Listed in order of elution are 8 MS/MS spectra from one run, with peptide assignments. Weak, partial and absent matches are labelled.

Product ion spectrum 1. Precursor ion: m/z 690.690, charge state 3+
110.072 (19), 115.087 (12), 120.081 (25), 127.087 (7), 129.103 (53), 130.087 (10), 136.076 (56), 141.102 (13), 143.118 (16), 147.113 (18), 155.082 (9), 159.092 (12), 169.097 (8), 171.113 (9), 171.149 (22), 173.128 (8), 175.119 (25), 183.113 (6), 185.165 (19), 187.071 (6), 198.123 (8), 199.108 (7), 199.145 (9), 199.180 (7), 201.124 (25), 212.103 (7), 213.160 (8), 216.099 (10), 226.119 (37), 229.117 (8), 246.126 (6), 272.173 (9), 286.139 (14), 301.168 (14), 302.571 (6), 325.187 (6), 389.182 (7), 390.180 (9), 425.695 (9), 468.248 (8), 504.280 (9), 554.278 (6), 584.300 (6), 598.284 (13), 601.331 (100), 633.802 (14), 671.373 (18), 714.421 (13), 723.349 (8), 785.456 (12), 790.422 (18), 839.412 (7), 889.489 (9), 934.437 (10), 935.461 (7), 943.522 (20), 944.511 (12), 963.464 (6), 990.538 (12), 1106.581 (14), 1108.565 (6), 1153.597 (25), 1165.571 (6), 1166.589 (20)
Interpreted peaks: 110.072 imm(H) | 127.087 internal-PG-CO | 136.076 imm(Y) | 141.102 a2 | 155.082 internal-PG | 169.097 b2 | 171.113 internal-PT-CO | 173.128 internal-TV-CO | 175.119 y1 | 183.113 internal-TV-H2O | 198.123 a3 | 199.108 internal-PT | 201.124 internal-TV | 226.119 b3 | 229.117 internal-VE | 286.139 internal-GVE | 301.168 y5++ | 325.187 b4 | 425.695 b8++ | 504.280 y4 | 584.300 y5-NH3 | 601.331 y5 | 633.802 b12-H2O++ | 714.421 y6 | 785.456 y7 | 943.522 y9 | 963.464 b9 | 1106.581 y10
Shortlist:
1. APGVEVHC[+57.0215]LYGTAIPTVER picked at isotope +1, 99%

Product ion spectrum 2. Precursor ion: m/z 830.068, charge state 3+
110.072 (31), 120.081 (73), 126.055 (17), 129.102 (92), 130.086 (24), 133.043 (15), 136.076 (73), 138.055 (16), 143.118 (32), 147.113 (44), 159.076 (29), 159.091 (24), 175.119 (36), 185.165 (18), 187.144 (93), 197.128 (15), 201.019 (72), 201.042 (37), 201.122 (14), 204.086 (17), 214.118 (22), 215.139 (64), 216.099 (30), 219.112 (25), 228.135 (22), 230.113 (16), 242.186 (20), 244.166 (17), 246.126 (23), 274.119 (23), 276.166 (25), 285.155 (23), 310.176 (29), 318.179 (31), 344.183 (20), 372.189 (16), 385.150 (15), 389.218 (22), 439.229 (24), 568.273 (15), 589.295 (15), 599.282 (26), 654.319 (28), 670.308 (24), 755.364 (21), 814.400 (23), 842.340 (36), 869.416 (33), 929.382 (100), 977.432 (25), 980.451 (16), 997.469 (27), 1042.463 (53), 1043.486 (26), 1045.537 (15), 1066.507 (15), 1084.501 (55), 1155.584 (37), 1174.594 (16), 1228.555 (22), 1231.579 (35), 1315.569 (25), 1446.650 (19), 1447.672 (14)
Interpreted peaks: 120.081 imm(F) | 136.076 imm(Y) | 159.076 b2 | 214.118 internal-AAA | 230.113 b3 | 285.155 internal-NVA | 372.189 internal-ASNV | 439.229 y3 | 654.319 y5 | 755.364 y6 | 814.400 b10 | 869.416 y7 | 980.451 y8-NH3 | 997.469 y8 | 1084.501 y9 | 1231.579 y10 | 1446.650 y12
Shortlist:
1. SAASNVAAAAVQSQFSQNTTNTRY picked at isotope +1, 90%

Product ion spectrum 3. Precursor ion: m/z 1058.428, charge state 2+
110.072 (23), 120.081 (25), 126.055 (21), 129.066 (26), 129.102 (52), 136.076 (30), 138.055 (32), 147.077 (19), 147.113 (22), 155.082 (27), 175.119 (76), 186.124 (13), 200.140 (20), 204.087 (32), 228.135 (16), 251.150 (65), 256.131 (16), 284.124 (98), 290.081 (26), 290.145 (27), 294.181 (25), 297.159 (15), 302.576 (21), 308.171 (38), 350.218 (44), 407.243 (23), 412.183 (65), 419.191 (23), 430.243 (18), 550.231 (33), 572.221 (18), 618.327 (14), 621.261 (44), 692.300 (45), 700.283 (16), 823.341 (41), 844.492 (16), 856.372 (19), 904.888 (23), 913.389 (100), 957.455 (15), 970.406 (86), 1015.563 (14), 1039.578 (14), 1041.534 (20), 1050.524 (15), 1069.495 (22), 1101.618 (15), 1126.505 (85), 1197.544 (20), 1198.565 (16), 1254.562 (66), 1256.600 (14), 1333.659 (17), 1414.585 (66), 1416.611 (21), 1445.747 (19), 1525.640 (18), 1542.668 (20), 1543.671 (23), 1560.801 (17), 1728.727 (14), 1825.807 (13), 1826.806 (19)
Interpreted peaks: 120.081 imm(F) | 129.066 internal-GA | 155.082 internal-PG | 175.119 y1 | 228.135 internal-AGV | 284.124 internal-PGE | 290.081 b2 | 290.145 y2 | 412.183 internal-PGEQ | 419.191 y3 | 550.231 y4 | 621.261 y5 | 692.300 y6 | 823.341 y7 | 904.888 y17-NH3++ | 913.389 y17++ | 970.406 y8 | 1069.495 y9 | 1126.505 y10 | 1197.544 y11 | 1254.562 y12 | 1414.585 y13 | 1525.640 y14-NH3 | 1542.668 y14 | 1543.671 y14 iso1 | 1728.727 y16
Shortlist:
1. EC[+57.0215]PGEQC[+57.0215]GAGVFMAAMEDR picked at isotope +1, 99%

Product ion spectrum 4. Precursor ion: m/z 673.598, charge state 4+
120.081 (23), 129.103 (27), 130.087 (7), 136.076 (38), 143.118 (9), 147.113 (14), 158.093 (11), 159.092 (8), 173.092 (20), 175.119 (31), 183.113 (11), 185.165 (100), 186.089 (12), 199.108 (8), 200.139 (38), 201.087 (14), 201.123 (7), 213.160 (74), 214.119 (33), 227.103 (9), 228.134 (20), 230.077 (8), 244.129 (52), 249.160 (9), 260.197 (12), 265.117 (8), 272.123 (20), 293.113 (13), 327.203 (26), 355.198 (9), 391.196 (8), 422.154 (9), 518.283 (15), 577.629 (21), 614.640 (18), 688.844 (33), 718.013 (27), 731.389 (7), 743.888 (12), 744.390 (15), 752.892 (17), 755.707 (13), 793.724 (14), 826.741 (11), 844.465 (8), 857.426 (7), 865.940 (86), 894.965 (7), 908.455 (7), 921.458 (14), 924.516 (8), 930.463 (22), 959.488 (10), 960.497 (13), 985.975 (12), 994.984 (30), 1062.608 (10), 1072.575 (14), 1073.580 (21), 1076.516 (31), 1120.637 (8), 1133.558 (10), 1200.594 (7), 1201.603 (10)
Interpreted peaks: 136.076 imm(Y) | 158.093 y1-NH3 | 175.119 y1 | 185.165 a2 | 199.108 internal-EP-CO | 200.139 internal-NL-CO | 213.160 b2 | 214.119 internal-VN | 227.103 internal-EP | 228.134 internal-NL | 265.117 internal-YE-CO | 293.113 internal-YE | 327.203 internal-LVN | 355.198 internal-PEK | 391.196 internal-NLY | 422.154 internal-YEE | 518.283 y8++ | 577.629 y14+++ | 688.844 y11++ | 718.013 y17+++ | 743.888 y12-H2O++ | 744.390 y12-H2O++ iso1 | 752.892 y12++ | 755.707 y18+++ | 793.724 y19+++ | 826.741 y20+++ | 857.426 y14-NH3++ | 865.940 y14++ | 921.458 y15-H2O++ | 930.463 y15++ | 960.497 b8 | 985.975 y16-H2O++ | 994.984 y16++ | 1076.516 y17++ | 1133.558 y9-NH3
Shortlist:
1. VLVNLYEEPEKPEDALEYIRDR picked at isotope +1, 98%

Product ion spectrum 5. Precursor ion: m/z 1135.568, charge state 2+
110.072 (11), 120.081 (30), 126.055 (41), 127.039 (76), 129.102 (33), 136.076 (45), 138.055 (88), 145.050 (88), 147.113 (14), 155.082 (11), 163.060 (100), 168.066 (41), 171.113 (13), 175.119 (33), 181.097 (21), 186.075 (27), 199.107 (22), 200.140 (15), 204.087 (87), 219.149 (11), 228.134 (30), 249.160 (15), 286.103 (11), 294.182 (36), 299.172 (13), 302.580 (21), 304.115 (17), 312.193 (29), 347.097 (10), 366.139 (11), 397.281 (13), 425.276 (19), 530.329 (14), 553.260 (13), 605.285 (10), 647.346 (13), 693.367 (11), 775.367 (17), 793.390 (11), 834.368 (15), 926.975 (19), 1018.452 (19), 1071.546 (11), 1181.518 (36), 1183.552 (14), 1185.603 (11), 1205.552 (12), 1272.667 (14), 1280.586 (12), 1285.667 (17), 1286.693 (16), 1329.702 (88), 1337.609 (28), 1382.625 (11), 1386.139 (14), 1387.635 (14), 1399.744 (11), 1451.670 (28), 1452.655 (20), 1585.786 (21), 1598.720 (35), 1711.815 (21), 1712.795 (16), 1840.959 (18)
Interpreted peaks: 129.102 y1-H2O | 147.113 y1 | 200.140 y2-H2O | 286.103 b3-H2O | 304.115 b3 | 553.260 b6-H2O | 605.285 y6 | 793.390 y17++ | 834.368 y9 | 926.975 y20++ | 1205.552 y13 | 1585.786 y17
Shortlist:
1. SDTIPGLPGLLTNGVGGDGDTNAK picked at isotope +1, 80%
2. something unlisted, 20%

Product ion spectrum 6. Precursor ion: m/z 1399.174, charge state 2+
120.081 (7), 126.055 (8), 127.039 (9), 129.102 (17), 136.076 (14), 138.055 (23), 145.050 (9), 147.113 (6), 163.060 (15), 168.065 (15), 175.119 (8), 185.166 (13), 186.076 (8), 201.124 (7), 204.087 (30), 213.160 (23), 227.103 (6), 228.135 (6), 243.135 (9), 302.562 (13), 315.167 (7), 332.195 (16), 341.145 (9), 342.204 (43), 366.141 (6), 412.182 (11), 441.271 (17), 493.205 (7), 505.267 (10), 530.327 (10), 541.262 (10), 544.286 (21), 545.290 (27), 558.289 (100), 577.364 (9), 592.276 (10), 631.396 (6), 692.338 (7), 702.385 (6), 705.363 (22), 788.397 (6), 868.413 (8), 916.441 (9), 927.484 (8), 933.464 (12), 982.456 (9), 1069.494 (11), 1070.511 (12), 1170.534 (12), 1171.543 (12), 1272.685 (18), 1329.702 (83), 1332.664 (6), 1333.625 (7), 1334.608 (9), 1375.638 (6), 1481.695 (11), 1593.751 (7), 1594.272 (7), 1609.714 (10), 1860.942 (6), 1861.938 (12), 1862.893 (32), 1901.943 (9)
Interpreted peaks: 120.081 imm(F) | 129.102 y1-H2O | 136.076 imm(Y) | 147.113 y1 | 185.166 a2 | 201.124 y2-NH3 | 213.160 b2 | 227.103 internal-PE | 228.135 internal-VQ | 243.135 internal-LE | 315.167 y3-NH3 | 332.195 y3 | 341.145 internal-PEN | 342.204 b3 | 412.182 internal-PENA | 441.271 b4 | 493.205 internal-YSNQ | 505.267 internal-LEVY | 541.262 y5-NH3 | 558.289 y5 | 692.338 internal-PGVQFY | 705.363 y6 | 788.397 b7-NH3 | 868.413 y7 | 916.441 b8-NH3 | 933.464 b8 | 982.456 y8 | 1069.494 y9 | 1070.511 b10-NH3 | 1170.534 y10 | 1171.543 y10 iso1 | 1333.625 y11
Shortlist:
1. VLEVYSNQPGVQFYTSNYFPENAK picked at isotope +3, 80%
2. VLEVYSNQPGVQ[+0.9840]FYTSNYFPENAK picked at isotope +2, 20%
The 1 Da shift has two readings: isotope or deamidation.

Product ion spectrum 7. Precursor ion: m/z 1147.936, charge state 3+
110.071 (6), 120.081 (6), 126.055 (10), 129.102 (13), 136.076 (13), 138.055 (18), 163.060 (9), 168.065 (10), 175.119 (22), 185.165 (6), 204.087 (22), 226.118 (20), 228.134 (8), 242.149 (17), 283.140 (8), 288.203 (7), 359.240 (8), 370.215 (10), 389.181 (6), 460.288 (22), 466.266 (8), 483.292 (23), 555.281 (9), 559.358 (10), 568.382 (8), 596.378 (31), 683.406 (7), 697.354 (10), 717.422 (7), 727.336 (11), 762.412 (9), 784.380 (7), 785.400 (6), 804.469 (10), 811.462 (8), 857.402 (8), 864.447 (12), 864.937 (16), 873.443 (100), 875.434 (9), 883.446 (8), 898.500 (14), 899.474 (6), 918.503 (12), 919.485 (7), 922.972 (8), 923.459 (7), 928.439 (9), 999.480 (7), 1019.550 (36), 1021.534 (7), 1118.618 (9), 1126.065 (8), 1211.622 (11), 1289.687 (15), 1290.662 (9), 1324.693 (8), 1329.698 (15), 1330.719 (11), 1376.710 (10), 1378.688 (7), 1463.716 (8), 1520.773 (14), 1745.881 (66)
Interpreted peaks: 175.119 y1 | 226.118 internal-PQ | 242.149 b3 | 283.140 internal-PQG | 288.203 y2 | 359.240 y3 | 370.215 b4 | 460.288 y4 | 466.266 b5-NH3 | 483.292 b5 | 555.281 internal-PSELQ | 559.358 y5 | 568.382 a6 | 596.378 b6 | 683.406 b7 | 717.422 y7 | 804.469 y8 | 811.462 b8 | 864.447 y18-H2O++ | 864.937 y18-NH3++ | 873.443 y18++ | 898.500 b9 | 918.503 y9 | 922.972 y19++ | 1019.550 y10 | 1118.618 y11 | 1211.622 b12 | 1289.687 y13 | 1324.693 b13 | 1376.710 y14 | 1378.688 y28++ | 1520.773 y16 | 1745.881 y18
Shortlist:
1. AGIQLLSQSPSELQAAVPQGSSGNVTNSSAVTALR picked at isotope +3, 99%

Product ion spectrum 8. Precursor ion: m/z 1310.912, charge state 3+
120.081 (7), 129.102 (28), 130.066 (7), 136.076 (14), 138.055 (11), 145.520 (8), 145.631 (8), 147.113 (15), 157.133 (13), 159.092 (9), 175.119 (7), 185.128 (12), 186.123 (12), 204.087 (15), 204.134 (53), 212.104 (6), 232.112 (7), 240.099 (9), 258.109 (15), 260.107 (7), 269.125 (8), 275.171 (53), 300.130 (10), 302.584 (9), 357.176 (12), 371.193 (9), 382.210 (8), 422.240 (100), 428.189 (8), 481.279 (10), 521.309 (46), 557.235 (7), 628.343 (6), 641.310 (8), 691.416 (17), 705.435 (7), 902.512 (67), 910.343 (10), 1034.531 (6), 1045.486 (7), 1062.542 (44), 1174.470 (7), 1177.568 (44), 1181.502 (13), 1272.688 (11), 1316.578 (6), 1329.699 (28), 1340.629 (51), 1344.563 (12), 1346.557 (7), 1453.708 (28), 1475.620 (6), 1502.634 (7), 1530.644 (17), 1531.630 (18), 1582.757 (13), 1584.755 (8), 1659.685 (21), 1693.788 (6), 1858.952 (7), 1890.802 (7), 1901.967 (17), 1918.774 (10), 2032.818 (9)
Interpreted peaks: 120.081 imm(F) | 129.102 y1-H2O | 136.076 imm(Y) | 147.113 y1 | 157.133 a2 | 159.092 imm(W) | 185.128 b2 | 186.123 y2-H2O | 204.134 y2 | 212.104 internal-PN | 232.112 internal-C[+57.0215]V-CO | 240.099 internal-QE-H2O | 258.109 internal-QE | 260.107 internal-C[+57.0215]V | 269.125 internal-PNG | 275.171 y3 | 300.130 internal-NGQ | 357.176 b4 | 371.193 internal-QEL | 382.210 internal-PNGL | 422.240 y4 | 428.189 internal-NGQQ | 481.279 internal-PNGLV | 521.309 y5 | 628.343 internal-PNGLVF | 691.416 y7 | 902.512 y9 | 1062.542 y10 | 1177.568 y11 | 1181.502 b10 | 1340.629 y12 | 1344.563 b11 | 1453.708 y13 | 1502.634 a12 | 1530.644 b12 | 1582.757 y14 | 1659.685 b13 | 1693.788 y15-NH3 | 1918.774 b15 | 2032.818 b16
Shortlist:
1. LAGDETYC[+57.0215]DRYWEC[+57.0215]VNGQQELYDC[+57.0215]PNGLVFAGK picked at isotope +3, 98%

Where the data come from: The sample comes from Tenebrio molitor. Sample conditions: material: ovary; time: 1 days post-eclosion. The digestion used trypsin. How were the spectra acquired? On Q Exactive HF, using HCD.